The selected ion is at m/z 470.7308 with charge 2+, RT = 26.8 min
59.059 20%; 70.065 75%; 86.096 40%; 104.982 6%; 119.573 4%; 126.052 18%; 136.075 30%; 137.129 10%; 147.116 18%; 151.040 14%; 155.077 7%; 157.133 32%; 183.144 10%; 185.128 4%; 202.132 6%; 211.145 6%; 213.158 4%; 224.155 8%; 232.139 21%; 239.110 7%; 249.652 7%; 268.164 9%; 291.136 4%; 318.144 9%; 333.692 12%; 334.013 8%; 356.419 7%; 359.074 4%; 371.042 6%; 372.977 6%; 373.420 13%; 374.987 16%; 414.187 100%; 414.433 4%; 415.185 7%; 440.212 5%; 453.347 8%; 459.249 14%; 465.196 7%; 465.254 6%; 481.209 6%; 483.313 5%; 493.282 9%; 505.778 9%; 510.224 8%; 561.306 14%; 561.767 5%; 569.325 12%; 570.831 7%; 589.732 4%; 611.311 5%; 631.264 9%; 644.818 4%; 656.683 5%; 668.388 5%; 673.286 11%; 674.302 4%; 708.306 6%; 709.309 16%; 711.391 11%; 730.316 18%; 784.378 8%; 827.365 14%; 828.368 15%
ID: IPGYYDGR
Match confidence: high, 98%
Also possible: none
Modified residues: none | Formula: C43H61N11O13 | Calculated monoisotopic mass: 939.4450 Da | Precursor mass error: +2.1 ppm | Backbone bonds with an ion: 5 of 7 | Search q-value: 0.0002 | Protein: Ribulose bisphosphate carboxylase small subunit, chloroplastic (RBCS, W9R3P1) | Measured neutral mass: 939.447 Da | Order not shown by the fragments: Y5-D6, G7-R8
Explained peaks:
70.065  immonium P
86.096  immonium L/I
136.075  immonium Y
211.145  b_2+
232.139  y_2+
268.164  b_3+
318.144  int(PGY)
414.187  y_7++
481.209  int(PGYY)
510.224  y_4+
673.286  y_5+
709.309  b_6+
730.316  y_6+
827.365  y_7+
828.368  y_7+ 13C

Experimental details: Species sampled: Morus alba. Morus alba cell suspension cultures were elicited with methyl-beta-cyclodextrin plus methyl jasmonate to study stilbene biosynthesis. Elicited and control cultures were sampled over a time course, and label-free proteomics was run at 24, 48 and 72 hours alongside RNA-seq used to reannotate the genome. Sample conditions: material: suspension culture cells; extract: total protein, phenol extraction, tryptic digest; time: 72 h. The protease used was trypsin. Instrument used: 6550 iFunnel Q-TOF LC/MS. Fragmentation used: CID.